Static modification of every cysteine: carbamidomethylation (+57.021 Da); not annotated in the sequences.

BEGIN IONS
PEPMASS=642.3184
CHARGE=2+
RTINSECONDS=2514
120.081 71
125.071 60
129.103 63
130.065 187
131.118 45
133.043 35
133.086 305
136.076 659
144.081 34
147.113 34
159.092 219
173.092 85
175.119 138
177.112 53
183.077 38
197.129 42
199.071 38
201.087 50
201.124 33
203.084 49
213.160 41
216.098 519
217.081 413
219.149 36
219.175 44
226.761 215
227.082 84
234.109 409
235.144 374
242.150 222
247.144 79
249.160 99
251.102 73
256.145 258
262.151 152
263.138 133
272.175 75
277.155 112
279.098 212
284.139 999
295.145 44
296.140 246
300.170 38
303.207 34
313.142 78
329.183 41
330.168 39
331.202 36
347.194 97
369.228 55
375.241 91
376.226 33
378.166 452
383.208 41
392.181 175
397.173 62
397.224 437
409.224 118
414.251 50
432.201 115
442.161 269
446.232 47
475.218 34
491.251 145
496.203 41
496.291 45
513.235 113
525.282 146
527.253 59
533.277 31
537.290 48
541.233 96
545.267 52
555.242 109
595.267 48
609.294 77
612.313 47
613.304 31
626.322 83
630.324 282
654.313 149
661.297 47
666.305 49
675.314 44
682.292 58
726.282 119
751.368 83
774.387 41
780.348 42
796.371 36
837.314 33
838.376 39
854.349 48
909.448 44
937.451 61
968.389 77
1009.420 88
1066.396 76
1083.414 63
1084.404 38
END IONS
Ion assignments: 136.076 imm Y, 159.092 imm W, 216.098 y2-H2O, 217.081 y2-NH3, 234.109 y2, 235.144 a2, 263.138 b2, 329.183 y3-H2O, 330.168 y3-NH3, 347.194 y3, 378.166 b3, 392.181 internal DYL, 397.224 internal LPW, 442.161 internal YDY, 513.235 a4, 525.282 internal PWIQ, 533.277 y4, 541.233 b4, 555.242 internal YDYL, 612.313 y5-H2O, 613.304 y5-NH3, 626.322 a5, 630.324 y5, 654.313 b5, 751.368 b6, 909.448 a7, 937.451 b7
Likeliest peptide: VYDYLPWIQS
Est. probability: 0.99
PTMs: none
Molecular formula: C63H86N12O17
Monoisotopic mass: 1282.6234 Da
Error: -0.9 ppm
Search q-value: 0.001
Neutral mass: 1282.622 Da
Stretches of unproven order: V1-Y2, Q9-S10

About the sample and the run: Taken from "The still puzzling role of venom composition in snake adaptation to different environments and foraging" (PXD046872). Venoms from five sympatric pit viper species (Bothrocophias hyoprora, Bothrops taeniatus, Bothrops bilineatus smaragdinus, Bothrops brazili, Bothrops atrox) collected in the wild in the Amazon rainforest were compared. The aim was to see whether venom composition relates to arboreal versus terrestrial habitat or to species dispersal. Venom gland transcriptomes served as the database for shotgun proteomics of venoms pooled per species, each injected three times. Pooled venom per species (30 µg) reduced, alkylated, FASP trypsin digestion, StageTip C18 desalting; 100 ng injected in triplicate on PepMap Neo C18 nanoLC, Orbitrap Exploris 480, positive DDA top-20 HCD. Recorded for this sample: material: venom (pooled per species); extract: in-solution tryptic digest (FASP); setting: wild-caught, Amazon rainforest. Enzymatic digestion was performed using trypsin. The mass spectrometer was Orbitrap Exploris 480.